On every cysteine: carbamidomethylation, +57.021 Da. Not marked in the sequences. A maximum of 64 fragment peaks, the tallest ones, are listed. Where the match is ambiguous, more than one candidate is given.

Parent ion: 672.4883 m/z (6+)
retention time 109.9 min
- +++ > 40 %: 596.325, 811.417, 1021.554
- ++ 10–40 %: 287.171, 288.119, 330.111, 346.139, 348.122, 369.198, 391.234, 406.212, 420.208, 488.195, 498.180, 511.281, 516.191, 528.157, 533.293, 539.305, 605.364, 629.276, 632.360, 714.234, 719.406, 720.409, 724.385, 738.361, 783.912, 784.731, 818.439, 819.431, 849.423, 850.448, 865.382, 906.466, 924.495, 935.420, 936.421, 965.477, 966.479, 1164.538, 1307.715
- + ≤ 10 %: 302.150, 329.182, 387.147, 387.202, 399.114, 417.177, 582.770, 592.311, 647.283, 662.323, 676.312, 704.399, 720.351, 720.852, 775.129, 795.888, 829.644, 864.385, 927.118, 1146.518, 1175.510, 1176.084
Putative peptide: EMSWIADTFATTMGHYDINAHACVTGKPISQGGIHGR
Assignment confidence: 90%
PTMs: only the fixed ones; Formula: C174H265N51O54S3; Monoisotopic mass: 4028.8720 Da; Mass error: +3.5 ppm; Intensity explained: 51%; From protein: Glutamate dehydrogenase 1, mitochondrial (LOC127361278, A0A8C4E971); Species: Dicentrarchus labrax; Precursor neutral mass: 4028.886 Da
Identified fragments: y10+ at 1021.55, y8+ at 811.42, y6+ at 596.33, b4-H2O+ at 516.19, b3-H2O+ at 330.11, y7+ at 724.39, y10++ at 511.28, y9+ at 924.50, int. ADT at 288.12, y3+ at 369.20, y5+ at 539.31, b32+++ at 1164.54, y16++ at 819.43, y8++ at 406.21, y15++ at 783.91, int. TGK at 287.17, b3+ at 348.12, b5-H2O+ at 629.28, y13+ at 1307.72, b5+ at 647.28, int. ISQ at 329.18, int. SWI at 387.20, y22++ at 1176.08, y17+++ at 592.31

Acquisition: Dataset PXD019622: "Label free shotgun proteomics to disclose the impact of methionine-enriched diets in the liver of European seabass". The specimen is from Dicentrarchus labrax. The sample: material: liver; time: 85 days of feeding. Digestion of the proteins employed trypsin. Analysis was carried out on Q Exactive.